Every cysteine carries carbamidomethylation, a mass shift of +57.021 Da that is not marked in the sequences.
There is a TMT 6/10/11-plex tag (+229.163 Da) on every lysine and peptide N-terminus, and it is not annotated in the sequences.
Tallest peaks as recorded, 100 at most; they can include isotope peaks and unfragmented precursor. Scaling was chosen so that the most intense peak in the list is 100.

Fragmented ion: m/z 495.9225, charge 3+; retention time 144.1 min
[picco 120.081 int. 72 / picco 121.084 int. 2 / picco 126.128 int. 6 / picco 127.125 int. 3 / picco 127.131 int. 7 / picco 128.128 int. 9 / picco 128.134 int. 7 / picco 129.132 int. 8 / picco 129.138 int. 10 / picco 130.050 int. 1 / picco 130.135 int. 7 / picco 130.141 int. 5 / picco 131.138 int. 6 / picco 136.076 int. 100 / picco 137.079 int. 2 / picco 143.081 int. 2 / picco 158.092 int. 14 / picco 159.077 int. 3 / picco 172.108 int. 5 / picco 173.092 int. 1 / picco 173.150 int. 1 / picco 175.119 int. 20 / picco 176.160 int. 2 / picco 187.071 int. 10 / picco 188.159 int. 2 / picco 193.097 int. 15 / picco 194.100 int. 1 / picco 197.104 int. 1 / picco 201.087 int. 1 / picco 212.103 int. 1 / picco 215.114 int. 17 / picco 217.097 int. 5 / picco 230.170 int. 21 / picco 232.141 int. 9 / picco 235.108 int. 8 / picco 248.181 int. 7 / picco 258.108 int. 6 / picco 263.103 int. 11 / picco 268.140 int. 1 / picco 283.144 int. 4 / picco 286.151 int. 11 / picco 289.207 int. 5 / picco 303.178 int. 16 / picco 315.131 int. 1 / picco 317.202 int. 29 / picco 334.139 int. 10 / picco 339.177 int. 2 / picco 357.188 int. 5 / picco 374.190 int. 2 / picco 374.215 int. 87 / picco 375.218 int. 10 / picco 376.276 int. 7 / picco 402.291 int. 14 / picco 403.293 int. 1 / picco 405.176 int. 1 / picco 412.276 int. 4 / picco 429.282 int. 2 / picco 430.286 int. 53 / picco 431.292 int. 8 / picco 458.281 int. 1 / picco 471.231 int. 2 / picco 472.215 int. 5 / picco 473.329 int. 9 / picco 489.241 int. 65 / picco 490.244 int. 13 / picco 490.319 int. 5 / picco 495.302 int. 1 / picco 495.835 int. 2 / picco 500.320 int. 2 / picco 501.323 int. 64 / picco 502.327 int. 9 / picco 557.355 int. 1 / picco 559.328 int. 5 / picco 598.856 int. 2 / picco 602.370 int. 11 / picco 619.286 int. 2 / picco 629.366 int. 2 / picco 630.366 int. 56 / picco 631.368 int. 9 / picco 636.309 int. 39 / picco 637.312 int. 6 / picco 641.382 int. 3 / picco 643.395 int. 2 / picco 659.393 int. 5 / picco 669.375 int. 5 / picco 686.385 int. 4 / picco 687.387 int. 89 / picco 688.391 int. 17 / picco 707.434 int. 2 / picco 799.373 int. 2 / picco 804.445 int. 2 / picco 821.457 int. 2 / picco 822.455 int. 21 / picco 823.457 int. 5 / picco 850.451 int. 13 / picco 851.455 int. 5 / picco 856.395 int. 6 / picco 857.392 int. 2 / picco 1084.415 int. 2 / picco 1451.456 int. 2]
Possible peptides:
- SLAEGYFDAAGR - secure
Calculated mass: 1484.7462 Da
Precursor mass error: -0.4 ppm
Intensity explained: 92%
Bond coverage: 11 of 11
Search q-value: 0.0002
Protein: Glutathione S-transferase LANCL1 (LANCL1, O43813)
Residues: 16-27
Organism: Homo sapiens
Stretches of unproven order: none
Peak annotations:
120.081 Imm-F
121.084 Imm-F isotope
126.128 reporter
127.125 reporter
127.131 reporter
128.128 reporter
128.134 reporter
129.132 reporter
129.138 reporter
130.135 reporter
130.141 reporter
131.138 reporter
136.076 Imm-Y
137.079 Imm-Y isotope
143.081 internal-AA
158.092 y1-NH3
159.077 internal-EG-CO
173.092 internal-AE-CO
175.119 y1
187.071 internal-EG
201.087 internal-AE
215.114 y2-NH3
230.170 intact tag
232.141 y2
235.108 internal-FD-CO
258.108 internal-AEG
263.103 internal-FD
286.151 y3-NH3
289.207 a1
303.178 y3
315.131 internal-DAAG
317.202 b1
334.139 internal-FDA
357.188 y4-NH3
374.215 y4
375.218 y4 isotope
402.291 a2
403.293 a2 isotope
405.176 internal-FDAA
412.276 b2-H2O
430.286 b2
431.292 b2 isotope
471.231 y5-H2O
472.215 y5-NH3
473.329 a3
489.241 y5
490.244 y5 isotope
501.323 b3
502.327 b3 isotope
602.370 a4
619.286 y6-NH3
630.366 b4
631.368 b4 isotope
636.309 y6
637.312 y6 isotope
659.393 a5
669.375 b5-H2O
687.387 b5
688.391 b5 isotope
799.373 y7
822.455 a6
823.457 a6 isotope
850.451 b6
851.455 b6 isotope
856.395 y8
857.392 y8 isotope

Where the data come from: In terms of species, the sample is from Homo sapiens. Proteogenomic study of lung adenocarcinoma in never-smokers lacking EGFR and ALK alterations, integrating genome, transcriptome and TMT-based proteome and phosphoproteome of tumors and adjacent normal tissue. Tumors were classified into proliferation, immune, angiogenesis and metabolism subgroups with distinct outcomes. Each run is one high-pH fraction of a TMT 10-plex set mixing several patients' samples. Cleaved with trypsin. Run on Q Exactive, fragmented with HCD.